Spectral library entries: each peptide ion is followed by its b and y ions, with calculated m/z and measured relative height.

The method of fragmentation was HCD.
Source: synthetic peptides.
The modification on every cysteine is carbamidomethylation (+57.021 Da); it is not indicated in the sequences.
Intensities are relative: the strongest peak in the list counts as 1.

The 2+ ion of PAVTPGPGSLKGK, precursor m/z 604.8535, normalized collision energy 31
Peak: 840.4938 / 1.000 <y9>
Peak: 169.0972 / 0.451 <b2>
Peak: 268.1656 / 0.368 <b3>
Peak: 369.2133 / 0.292 <b4>
Peak: 941.5414 / 0.292 <y10>
Peak: 1040.6099 / 0.128 <y11>
Peak: 147.1128 / 0.121 <y1>
Peak: 743.4410 / 0.091 <y8>
Peak: 420.7505 / 0.091 <y9²⁺>
Peak: 686.4196 / 0.078 <y7>
Peak: 204.1343 / 0.076 <y2>
Peak: 1111.6470 / 0.048 <y12>
Peak: 471.2744 / 0.042 <y10²⁺>
Peak: 556.3271 / 0.038 <y12²⁺>

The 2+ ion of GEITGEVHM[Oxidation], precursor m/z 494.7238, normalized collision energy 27
Peak: 689.2923 / 1.000 <y6>
Peak: 588.2446 / 0.575 <y5>
Peak: 187.0713 / 0.322 <b2>
Peak: 802.3763 / 0.255 <y7>
Peak: 303.1122 / 0.157 <y2>
Peak: 401.6918 / 0.142 <y7²⁺>
Peak: 300.1554 / 0.138 <b3>
Peak: 402.1806 / 0.132 <y3>
Peak: 401.2031 / 0.127 <b4>
Peak: 345.1498 / 0.047 <y6²⁺>
Peak: 531.2231 / 0.040 <y4>
Peak: 166.0532 / 0.034 <y1>
Peak: 823.3945 / 0.007 <b8>
Peak: 458.2245 / 0.006 <b5>
Peak: 587.2672 / 0.004 <b6>
Peak: 686.3356 / 0.004 <b7>
Peak: 466.2131 / 0.003 <y8²⁺>

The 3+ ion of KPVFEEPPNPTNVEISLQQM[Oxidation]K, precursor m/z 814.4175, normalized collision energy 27
Peak: 1038.5255 / 1.000 <b9>
Peak: 750.3815 / 0.828 <y6>
Peak: 992.5081 / 0.789 <y8>
Peak: 730.3770 / 0.636 <b6>
Peak: 863.4655 / 0.539 <y7>
Peak: 1205.6195 / 0.421 <y10>
Peak: 725.3723 / 0.420 <b13²⁺>
Peak: 702.3636 / 0.399 <y12²⁺>
Peak: 1091.5765 / 0.284 <y9>
Peak: 663.3494 / 0.249 <y5>
Peak: 789.8936 / 0.225 <b14²⁺>
Peak: 550.2654 / 0.216 <y4>
Peak: 675.8381 / 0.191 <b12²⁺>
Peak: 618.8166 / 0.180 <b11²⁺>
Peak: 422.2068 / 0.167 <y3>
Peak: 827.4298 / 0.150 <b7>
Peak: 601.3344 / 0.149 <b5>
Peak: 294.1482 / 0.137 <y2>
Peak: 519.7664 / 0.132 <b9²⁺>
Peak: 1236.6259 / 0.101 <b11>
Peak: 147.1128 / 0.101 <y1>
Peak: 856.4378 / 0.098 <y15²⁺>
Peak: 568.2928 / 0.096 <b10²⁺>
Peak: 325.2234 / 0.093 <b3>
Peak: 1403.7198 / 0.093 <y12>
Peak: 653.8372 / 0.086 <y11²⁺>
Peak: 472.2918 / 0.072 <b4>
Peak: 462.7449 / 0.070 <b8²⁺>
Peak: 432.2364 / 0.066 <y7²⁺>
Peak: 414.2185 / 0.065 <b7²⁺>
Peak: 1306.6671 / 0.064 <y11>
Peak: 226.1550 / 0.057 <b2>
Peak: 546.2919 / 0.043 <y9²⁺>

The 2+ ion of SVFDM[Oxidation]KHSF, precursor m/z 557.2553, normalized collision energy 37
Peak: 390.1772 / 1.000 <y3>
Peak: 187.1077 / 0.846 <b2>
Peak: 166.0863 / 0.656 <y1>
Peak: 927.4029 / 0.578 <y7>
Peak: 780.3345 / 0.549 <y6>
Peak: 665.3076 / 0.330 <y5>
Peak: 253.1183 / 0.281 <y2>
Peak: 518.2722 / 0.232 <y4>
Peak: 390.6709 / 0.198 <y6²⁺>
Peak: 464.2051 / 0.164 <y7²⁺>

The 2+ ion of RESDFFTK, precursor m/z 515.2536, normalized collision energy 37
Peak: 488.2100 / 1.000 <b4>
Peak: 635.2784 / 0.573 <b5>
Peak: 147.1128 / 0.360 <y1>
Peak: 248.1605 / 0.354 <y2>
Peak: 782.3468 / 0.215 <b6>
Peak: 395.2289 / 0.045 <y3>
Peak: 542.2973 / 0.040 <y4>
Peak: 883.3945 / 0.037 <b7>
Peak: 373.1830 / 0.029 <b3>
Peak: 442.2009 / 0.025 <b7²⁺>
Peak: 286.1510 / 0.024 <b2>
Peak: 744.3563 / 0.005 <y6>
Peak: 873.3989 / 0.005 <y7>
Peak: 244.6086 / 0.003 <b4²⁺>
Peak: 657.3243 / 0.002 <y5>
Peak: 318.1428 / 0.002 <b5²⁺>
Peak: 391.6770 / 0.001 <b6²⁺>

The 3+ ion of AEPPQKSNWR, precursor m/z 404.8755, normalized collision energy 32
Peak: 458.2434 / 1.000 <y7²⁺>
Peak: 506.7698 / 0.621 <y8²⁺>
Peak: 690.3682 / 0.499 <y5>
Peak: 562.2732 / 0.311 <y4>
Peak: 915.4796 / 0.293 <y7>
Peak: 818.4268 / 0.244 <y6>
Peak: 201.0870 / 0.235 <b2>
Peak: 175.1190 / 0.086 <y1>
Peak: 361.1983 / 0.074 <y2>
Peak: 475.2412 / 0.059 <y3>
Peak: 409.7170 / 0.050 <y6²⁺>
Peak: 345.6877 / 0.023 <y5²⁺>

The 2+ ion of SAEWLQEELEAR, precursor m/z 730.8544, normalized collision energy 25
Peak: 874.4265 / 1.000 <y7>
Peak: 987.5106 / 0.679 <y8>
Peak: 746.3679 / 0.420 <y6>
Peak: 1173.5898 / 0.397 <y9>
Peak: 587.2824 / 0.387 <b5>
Peak: 288.1190 / 0.309 <b3>
Peak: 474.1983 / 0.303 <b4>
Peak: 175.1190 / 0.211 <y1>
Peak: 159.0764 / 0.187 <b2>
Peak: 617.3253 / 0.141 <y5>
Peak: 651.8199 / 0.133 <y10²⁺>
Peak: 715.3409 / 0.128 <b6>
Peak: 375.1987 / 0.121 <y3>
Peak: 488.2827 / 0.111 <y4>
Peak: 1302.6324 / 0.087 <y10>
Peak: 246.1561 / 0.081 <y2>

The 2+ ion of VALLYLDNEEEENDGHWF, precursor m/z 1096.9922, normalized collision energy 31
Peak: 284.1969 / 1.000 <b3>
Peak: 171.1128 / 0.478 <b2>
Peak: 1520.5560 / 0.254 <y12>
Peak: 397.2809 / 0.217 <b4>
Peak: 1633.6401 / 0.202 <y13>
Peak: 1796.7035 / 0.148 <y14>
Peak: 775.3158 / 0.142 <y6>
Peak: 1405.5292 / 0.140 <y11>
Peak: 546.2460 / 0.131 <y4>
Peak: 1162.4436 / 0.125 <y9>
Peak: 904.3584 / 0.123 <y7>
Peak: 560.3442 / 0.121 <b5>
Peak: 1033.4010 / 0.110 <y8>
Peak: 661.2729 / 0.095 <y5>
Peak: 489.2245 / 0.088 <y3>
Peak: 1291.4862 / 0.077 <y10>
Peak: 352.1656 / 0.057 <y2>
Peak: 673.4283 / 0.022 <b6>
Peak: 1909.7875 / 0.021 <y15>
Peak: 1031.5408 / 0.019 <b9>
Peak: 788.4553 / 0.014 <b7>

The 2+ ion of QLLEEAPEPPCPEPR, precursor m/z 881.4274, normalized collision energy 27
Peak: 1078.4987 / 1.000 <y9>
Peak: 852.4033 / 0.514 <y7>
Peak: 1407.6208 / 0.222 <y12>
Peak: 1149.5358 / 0.207 <y10>
Peak: 1278.5784 / 0.154 <y11>
Peak: 684.3563 / 0.127 <b6>
Peak: 242.1499 / 0.120 <b2>
Peak: 1520.7050 / 0.117 <y13>
Peak: 355.2340 / 0.106 <b3>
Peak: 272.1717 / 0.094 <y2>
Peak: 910.4517 / 0.047 <b8>
Peak: 613.3192 / 0.045 <b5>
Peak: 426.7053 / 0.034 <y7²⁺>

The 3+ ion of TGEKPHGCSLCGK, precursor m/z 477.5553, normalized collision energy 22
Peak: 665.3055 / 1.000 <y12²⁺>
Peak: 636.7948 / 0.699 <y11²⁺>
Peak: 325.6665 / 0.634 <b6²⁺>
Peak: 572.2735 / 0.524 <y10²⁺>
Peak: 508.2260 / 0.418 <y9²⁺>
Peak: 781.3331 / 0.366 <y7>
Peak: 159.0764 / 0.303 <b2>
Peak: 564.2810 / 0.259 <y5>
Peak: 650.3256 / 0.237 <b6>
Peak: 364.1649 / 0.228 <y3>
Peak: 434.1925 / 0.188 <b8²⁺>
Peak: 614.2659 / 0.170 <b11²⁺>
Peak: 642.7766 / 0.161 <b12²⁺>
Peak: 288.1190 / 0.146 <b3>
Peak: 391.1702 / 0.136 <y7²⁺>
Peak: 354.1772 / 0.124 <b7²⁺>
Peak: 147.1128 / 0.120 <y1>
Peak: 204.1343 / 0.090 <y2>
Peak: 724.3116 / 0.085 <y6>